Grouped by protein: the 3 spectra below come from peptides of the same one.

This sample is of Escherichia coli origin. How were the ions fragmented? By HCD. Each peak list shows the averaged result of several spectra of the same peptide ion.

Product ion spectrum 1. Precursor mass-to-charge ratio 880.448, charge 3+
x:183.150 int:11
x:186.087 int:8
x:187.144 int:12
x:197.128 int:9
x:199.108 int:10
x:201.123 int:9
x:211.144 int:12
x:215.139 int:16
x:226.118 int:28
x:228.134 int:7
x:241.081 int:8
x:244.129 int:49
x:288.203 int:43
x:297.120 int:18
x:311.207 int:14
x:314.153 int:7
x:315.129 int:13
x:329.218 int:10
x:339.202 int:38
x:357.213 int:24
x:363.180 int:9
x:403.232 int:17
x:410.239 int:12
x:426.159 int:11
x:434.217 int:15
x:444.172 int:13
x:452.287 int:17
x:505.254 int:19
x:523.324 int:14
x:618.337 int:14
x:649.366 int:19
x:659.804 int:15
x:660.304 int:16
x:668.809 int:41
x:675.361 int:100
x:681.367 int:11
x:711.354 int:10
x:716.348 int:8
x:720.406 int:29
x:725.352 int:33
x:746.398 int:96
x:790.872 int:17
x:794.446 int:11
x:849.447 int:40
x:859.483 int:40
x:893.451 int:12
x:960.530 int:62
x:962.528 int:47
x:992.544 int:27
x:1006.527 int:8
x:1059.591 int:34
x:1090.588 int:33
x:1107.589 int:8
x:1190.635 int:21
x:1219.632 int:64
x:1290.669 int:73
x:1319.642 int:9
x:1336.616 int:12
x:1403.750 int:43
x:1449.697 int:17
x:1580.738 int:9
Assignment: EGQEPDPRVEQALMVTIAGIAAGMR - 0.99
Interpreted peaks:
- y7, 675.361
- y8, 746.398
- y10, 960.530
- b12++, 668.809
- y9, 859.483
- y11, 1059.591
- b13++, 725.352
- y19++, 992.544
- y12, 1190.635
- y5, 505.254
- b3-H2O, 297.120
- b14++, 790.872
- b13, 1449.697
- int TI, 215.139
- b12-H2O++ 13C, 660.304
- b12-H2O++, 659.804
- y4, 434.217
- y6, 618.337
- b4, 444.172
- b3, 315.129
- int TI-CO, 187.144
- b12, 1336.616
- b4-H2O, 426.159
- int PRVEQA, 681.367
- y3, 363.180
- int VT, 201.123
- b14, 1580.738
- int TI-H2O, 197.128
- b13-H2O++, 716.348
- int GQ, 186.087

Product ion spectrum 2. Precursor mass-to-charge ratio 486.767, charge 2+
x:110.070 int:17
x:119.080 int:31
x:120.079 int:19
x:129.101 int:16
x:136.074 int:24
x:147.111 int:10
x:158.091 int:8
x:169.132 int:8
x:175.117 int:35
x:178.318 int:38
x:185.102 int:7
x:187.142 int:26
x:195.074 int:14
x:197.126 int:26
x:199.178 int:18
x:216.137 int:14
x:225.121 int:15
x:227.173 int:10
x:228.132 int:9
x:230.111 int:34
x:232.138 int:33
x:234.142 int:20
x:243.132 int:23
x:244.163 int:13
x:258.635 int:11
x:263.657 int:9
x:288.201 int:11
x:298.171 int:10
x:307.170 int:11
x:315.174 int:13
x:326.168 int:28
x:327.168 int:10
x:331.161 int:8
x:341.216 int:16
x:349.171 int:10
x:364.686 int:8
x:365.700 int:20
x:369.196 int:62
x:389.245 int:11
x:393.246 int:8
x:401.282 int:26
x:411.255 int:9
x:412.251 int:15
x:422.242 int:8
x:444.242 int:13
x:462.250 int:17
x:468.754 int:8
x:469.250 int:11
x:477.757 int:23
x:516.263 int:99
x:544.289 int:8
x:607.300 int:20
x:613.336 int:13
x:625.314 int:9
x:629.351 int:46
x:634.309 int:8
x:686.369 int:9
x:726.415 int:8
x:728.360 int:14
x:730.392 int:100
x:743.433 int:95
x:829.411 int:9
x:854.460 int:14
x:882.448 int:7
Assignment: ELTLFHGR - 0.99
Interpreted peaks:
- y6, 730.392
- y4, 516.263
- y3, 369.196
- y5, 629.351
- y1, 175.117
- y2, 232.138
- b3-H2O, 326.168
- precursor-H2O++, 477.757
- b2, 243.132
- y6++, 365.700
- F immonium, 120.079
- H immonium, 110.070
- b2-H2O, 225.121
- y5++, 315.174
- y4++, 258.635
- b3-H2O 13C, 327.168
- y1-NH3, 158.091
- y7++, 422.242

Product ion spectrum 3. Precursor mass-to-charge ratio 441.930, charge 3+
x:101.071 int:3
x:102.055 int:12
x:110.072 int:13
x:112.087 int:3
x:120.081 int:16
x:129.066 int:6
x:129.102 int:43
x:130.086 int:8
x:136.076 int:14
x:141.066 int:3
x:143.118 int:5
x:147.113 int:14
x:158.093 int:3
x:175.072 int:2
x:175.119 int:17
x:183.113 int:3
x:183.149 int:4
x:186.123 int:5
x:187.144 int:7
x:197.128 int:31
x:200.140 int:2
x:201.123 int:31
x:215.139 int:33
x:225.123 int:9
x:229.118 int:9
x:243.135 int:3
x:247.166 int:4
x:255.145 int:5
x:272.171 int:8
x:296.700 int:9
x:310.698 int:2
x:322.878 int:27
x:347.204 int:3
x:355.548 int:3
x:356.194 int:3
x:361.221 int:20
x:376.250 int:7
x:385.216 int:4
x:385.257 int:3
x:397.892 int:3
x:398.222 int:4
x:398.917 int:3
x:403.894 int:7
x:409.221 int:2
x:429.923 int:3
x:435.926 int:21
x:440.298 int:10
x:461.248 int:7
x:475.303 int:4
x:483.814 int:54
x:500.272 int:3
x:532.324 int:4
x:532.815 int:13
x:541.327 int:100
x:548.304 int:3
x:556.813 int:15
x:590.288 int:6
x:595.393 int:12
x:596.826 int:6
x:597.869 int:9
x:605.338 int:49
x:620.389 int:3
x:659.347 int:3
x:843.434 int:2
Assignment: ELN(+0.98)SKRPLLPR - 0.99
Interpreted peaks:
- y9++, 541.327
- y8++, 483.814
- a2, 215.139
- int LN(+0.98)-CO, 201.123
- y8+++, 322.878
- precursor-H2O+++, 435.926
- y9+++, 361.221
- y1, 175.119
- y9-NH3++, 532.815
- y5, 595.393
- a1, 102.055
- y7++, 440.298
- int LN(+0.98), 229.118
- y10++, 597.869
- b2-H2O, 225.123
- y2, 272.171
- y6++, 376.250
- y2-NH3, 255.145
- y8-NH3++, 475.303
- y9-H2O++, 532.324
- R-NH3 immonium, 112.087
- y1-NH3, 158.093
- y10+++, 398.917
- b6-H2O++, 356.194
- b2, 243.135
- y3, 385.257

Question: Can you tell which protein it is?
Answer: Phosphoenolpyruvate carboxylase (ppc, P00864).

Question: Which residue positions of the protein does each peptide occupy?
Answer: ELNSKRPLLPR (433-443), ELTLFHGR (574-581), EGQEPDPRVEQALMVTIAGIAAGMR (856-880).

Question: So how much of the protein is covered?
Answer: 44 out of 883 residues (5%).